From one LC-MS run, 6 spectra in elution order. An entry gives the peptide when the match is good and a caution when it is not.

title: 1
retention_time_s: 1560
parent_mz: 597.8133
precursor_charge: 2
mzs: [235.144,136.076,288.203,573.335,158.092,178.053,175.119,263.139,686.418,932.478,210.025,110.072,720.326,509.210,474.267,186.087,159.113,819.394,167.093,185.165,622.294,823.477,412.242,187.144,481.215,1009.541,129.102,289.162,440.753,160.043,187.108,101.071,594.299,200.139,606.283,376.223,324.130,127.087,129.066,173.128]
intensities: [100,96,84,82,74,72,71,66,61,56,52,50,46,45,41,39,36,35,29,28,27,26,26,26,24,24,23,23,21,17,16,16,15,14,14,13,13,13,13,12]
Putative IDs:
  [Carbamidomethyl]-GAGEHIVGELR: 70%
Annotated peaks: 288.203 y(2) | 573.335 y(5) | 158.092 a(2) | 175.119 y(1) | 686.418 y(6) | 110.072 imm. H | 509.210 b(5) | 474.267 y(4) | 186.087 b(2) | 622.294 b(6) | 823.477 y(7) | 412.242 y(7)^2+ | 481.215 a(5) | 1009.541 y(9) | 101.071 internal AG-CO | 594.299 a(6) | 324.130 internal GEH | 129.066 internal AG

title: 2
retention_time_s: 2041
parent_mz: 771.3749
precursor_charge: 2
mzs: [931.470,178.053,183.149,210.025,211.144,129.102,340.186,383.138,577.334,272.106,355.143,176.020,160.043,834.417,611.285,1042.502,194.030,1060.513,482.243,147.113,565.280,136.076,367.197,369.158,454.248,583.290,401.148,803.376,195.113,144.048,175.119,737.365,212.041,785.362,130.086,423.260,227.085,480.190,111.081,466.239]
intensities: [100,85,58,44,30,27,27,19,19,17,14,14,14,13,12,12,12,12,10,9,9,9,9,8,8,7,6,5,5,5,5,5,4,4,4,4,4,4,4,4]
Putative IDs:
  C[Pyro-carbamidomethyl]KPIEPPC[Carbamidomethyl]PLGYK: 75%
Annotated peaks: 931.470 y(8) | 129.102 y(1)-H2O | 340.186 internal PIE | 577.334 y(5) | 272.106 b(2) | 355.143 internal PPC[Carbamidomethyl] | 834.417 y(7) | 611.285 b(5) | 1042.502 y(9)-H2O | 1060.513 y(9) | 482.243 b(4) | 147.113 y(1) | 565.280 internal PPC[Carbamidomethyl]PL | 136.076 imm. Y | 367.197 y(3) | 369.158 b(3) | 454.248 a(4) | 583.290 a(5) | 737.365 y(6) | 130.086 y(1)-NH3 | 466.239 y(8)^2+

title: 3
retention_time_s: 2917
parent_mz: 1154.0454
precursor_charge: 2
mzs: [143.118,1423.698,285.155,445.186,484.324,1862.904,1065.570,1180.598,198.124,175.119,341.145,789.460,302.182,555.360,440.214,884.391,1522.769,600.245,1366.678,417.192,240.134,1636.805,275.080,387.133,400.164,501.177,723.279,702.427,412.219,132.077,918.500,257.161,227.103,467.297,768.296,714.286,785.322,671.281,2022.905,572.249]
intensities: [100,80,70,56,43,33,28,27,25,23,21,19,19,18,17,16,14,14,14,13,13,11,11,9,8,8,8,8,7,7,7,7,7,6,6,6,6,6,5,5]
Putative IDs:
  [Carbamidomethyl]-INC[Carbamidomethyl]PENVGWDFESFAPLVR: 70%
Annotated peaks: 143.118 a(1) | 1423.698 y(12) | 285.155 b(2) | 445.186 b(3) | 484.324 y(4) | 1862.904 y(16) | 1065.570 y(9) | 1180.598 y(10) | 175.119 y(1) | 341.145 internal PEN | 789.460 y(7) | 555.360 y(5) | 440.214 internal PENV | 884.391 b(7) | 1522.769 y(13) | 1366.678 y(11) | 417.192 a(3) | 1636.805 y(14) | 275.080 internal NC[Carbamidomethyl] | 387.133 internal C[Carbamidomethyl]PE | 501.177 internal NC[Carbamidomethyl]PE | 702.427 y(6) | 918.500 y(8) | 257.161 a(2) | 227.103 internal PE | 467.297 y(4)-NH3 | 768.296 b(6)-NH3 | 785.322 b(6) | 671.281 b(5)

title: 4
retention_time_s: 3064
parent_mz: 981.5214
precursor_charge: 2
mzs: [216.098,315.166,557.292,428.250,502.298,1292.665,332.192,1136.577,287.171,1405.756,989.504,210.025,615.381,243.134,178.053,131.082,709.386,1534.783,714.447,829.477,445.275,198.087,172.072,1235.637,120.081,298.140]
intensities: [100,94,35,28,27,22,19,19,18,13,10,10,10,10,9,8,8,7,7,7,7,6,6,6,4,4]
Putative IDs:
  [Carbamidomethyl]-TGVIELGVFC[Carbamidomethyl]DVLGLNAK: 70%
Annotated peaks: 216.098 b(2) | 315.166 b(3) | 557.292 b(5) | 428.250 b(4) | 502.298 y(5) | 1292.665 y(12) | 332.192 y(3) | 1136.577 y(10) | 287.171 a(3) | 1405.756 y(13) | 989.504 y(9) | 615.381 y(6) | 243.134 internal IE | 131.082 a(1) | 709.386 b(7)-H2O | 1534.783 y(14) | 714.447 y(7) | 829.477 y(8) | 445.275 y(4) | 198.087 b(2)-H2O | 1235.637 y(11) | 120.081 imm. F

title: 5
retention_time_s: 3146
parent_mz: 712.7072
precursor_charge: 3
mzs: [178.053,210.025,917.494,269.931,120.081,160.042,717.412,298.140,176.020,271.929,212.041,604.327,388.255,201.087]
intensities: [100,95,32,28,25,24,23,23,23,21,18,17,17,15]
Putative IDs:
  DSLFQQNATIVAELTDAVAK via the M+2 peak: 60%
Annotated peaks: 917.494 y(9) | 120.081 imm. F | 717.412 y(7) | 298.140 b(3)-H2O | 604.327 y(6) | 388.255 y(4)

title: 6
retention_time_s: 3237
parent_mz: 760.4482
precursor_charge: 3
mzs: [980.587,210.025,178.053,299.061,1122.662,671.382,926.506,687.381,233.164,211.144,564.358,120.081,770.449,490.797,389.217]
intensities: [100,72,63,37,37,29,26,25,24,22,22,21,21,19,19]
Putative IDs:
  FIQAGAVLGSLVAAPLVTAIGGPR via the M+1 peak: 90%
Annotated peaks: 980.587 y(10) | 1122.662 y(12) | 671.382 y(7) | 926.506 b(10)-H2O | 687.381 b(7) | 233.164 a(2) | 211.144 internal PL | 120.081 imm. F | 770.449 y(8) | 490.797 y(10)^2+ | 389.217 b(3)

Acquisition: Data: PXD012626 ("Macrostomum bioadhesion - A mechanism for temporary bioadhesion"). The sample was obtained from Macrostomum lignano. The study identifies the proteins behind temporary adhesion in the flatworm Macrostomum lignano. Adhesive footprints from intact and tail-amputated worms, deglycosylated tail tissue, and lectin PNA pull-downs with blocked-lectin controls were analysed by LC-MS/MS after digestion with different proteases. Digest: trypsin. Instrument: Q Exactive; fragmentation: HCD.